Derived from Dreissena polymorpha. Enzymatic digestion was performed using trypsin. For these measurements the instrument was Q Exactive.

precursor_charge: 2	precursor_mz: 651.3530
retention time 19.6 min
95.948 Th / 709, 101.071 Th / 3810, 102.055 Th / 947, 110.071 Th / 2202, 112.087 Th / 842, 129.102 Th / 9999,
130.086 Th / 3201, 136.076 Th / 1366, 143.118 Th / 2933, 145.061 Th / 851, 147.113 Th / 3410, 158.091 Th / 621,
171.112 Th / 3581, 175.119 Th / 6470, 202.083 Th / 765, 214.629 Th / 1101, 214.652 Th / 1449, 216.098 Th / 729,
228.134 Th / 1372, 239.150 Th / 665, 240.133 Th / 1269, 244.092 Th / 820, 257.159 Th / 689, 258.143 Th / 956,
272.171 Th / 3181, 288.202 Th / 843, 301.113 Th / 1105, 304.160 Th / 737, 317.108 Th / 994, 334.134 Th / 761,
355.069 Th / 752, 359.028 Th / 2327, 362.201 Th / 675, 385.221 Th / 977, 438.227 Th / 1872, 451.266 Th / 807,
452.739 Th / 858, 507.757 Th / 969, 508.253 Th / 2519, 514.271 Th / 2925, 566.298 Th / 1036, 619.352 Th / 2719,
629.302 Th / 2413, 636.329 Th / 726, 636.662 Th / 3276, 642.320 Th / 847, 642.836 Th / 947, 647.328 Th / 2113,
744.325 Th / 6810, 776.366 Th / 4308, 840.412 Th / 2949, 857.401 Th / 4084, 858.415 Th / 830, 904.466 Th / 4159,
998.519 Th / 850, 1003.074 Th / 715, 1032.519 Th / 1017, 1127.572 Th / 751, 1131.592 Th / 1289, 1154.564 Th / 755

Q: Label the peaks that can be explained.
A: [(175.119, "y1"), (288.202, "y2"), (647.328, "y5"), (776.366, "y6"), (904.466, "y7"), (452.739, "y7^2+"), (1032.519, "y8"), (1131.592, "y9"), (566.298, "y9^2+"), (171.112, "b2"), (507.757, "b9^2+"), (1127.572, "b10"), (158.091, "y1-NH3"), (508.253, "y8-NH3^2+"), (143.118, "a2"), (642.836, "p-NH3^2+"), (101.071, "Q immonium"), (102.055, "E immonium"), (112.087, "R-NH3 immonium")]

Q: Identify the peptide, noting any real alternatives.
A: AVVQKEC(cam)AQIR
Posterior probability: 99%

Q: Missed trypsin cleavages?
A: 1 (after K5).